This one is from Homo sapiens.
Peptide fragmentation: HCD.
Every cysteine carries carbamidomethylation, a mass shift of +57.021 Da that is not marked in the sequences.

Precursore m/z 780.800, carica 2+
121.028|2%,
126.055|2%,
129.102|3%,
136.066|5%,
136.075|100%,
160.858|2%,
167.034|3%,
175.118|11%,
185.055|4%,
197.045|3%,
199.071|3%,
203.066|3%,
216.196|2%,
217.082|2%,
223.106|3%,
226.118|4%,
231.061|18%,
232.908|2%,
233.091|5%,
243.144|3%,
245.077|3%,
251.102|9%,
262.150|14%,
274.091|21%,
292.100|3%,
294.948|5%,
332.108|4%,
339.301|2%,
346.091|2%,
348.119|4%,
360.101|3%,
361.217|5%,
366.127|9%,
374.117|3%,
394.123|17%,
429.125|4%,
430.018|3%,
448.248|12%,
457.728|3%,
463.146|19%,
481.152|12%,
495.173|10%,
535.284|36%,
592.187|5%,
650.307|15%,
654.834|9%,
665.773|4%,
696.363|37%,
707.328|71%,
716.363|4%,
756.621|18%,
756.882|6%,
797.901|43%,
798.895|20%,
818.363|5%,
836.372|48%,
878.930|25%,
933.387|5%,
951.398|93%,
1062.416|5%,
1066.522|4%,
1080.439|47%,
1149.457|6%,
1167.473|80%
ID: DDYSEDEGDSSVSR, confident
PTMs: none
Matched intensity: 72%
Bond coverage: 12 of 13
Protein: HAUS augmin-like complex subunit 7 (HAUS7, Q99871)
Protein positions: 13-26
Species: Homo sapiens
Labelled peaks: 136.075 is imm(Y) | 175.118 is y1 | 199.071 is int SE-H2O | 203.066 is a2 | 217.082 is int SE | 223.106 is int YS-CO | 231.061 is b2 | 233.091 is int YS-H2O | 245.077 is int ED | 251.102 is int YS | 262.150 is y2 | 332.108 is int SED | 361.217 is y3 | 366.127 is a3 | 374.117 is int EDE | 394.123 is b3 | 448.248 is y4 | 463.146 is b4-H2O | 481.152 is b4 | 495.173 is int DYSE | 535.284 is y5 | 592.187 is b5-H2O | 650.307 is y6 | 665.773 is y12++ | 707.328 is y7 | 818.363 is y8-H2O | 836.372 is y8 | 933.387 is y9-H2O | 951.398 is y9 | 1080.439 is y10 | 1149.457 is y11-H2O | 1167.473 is y11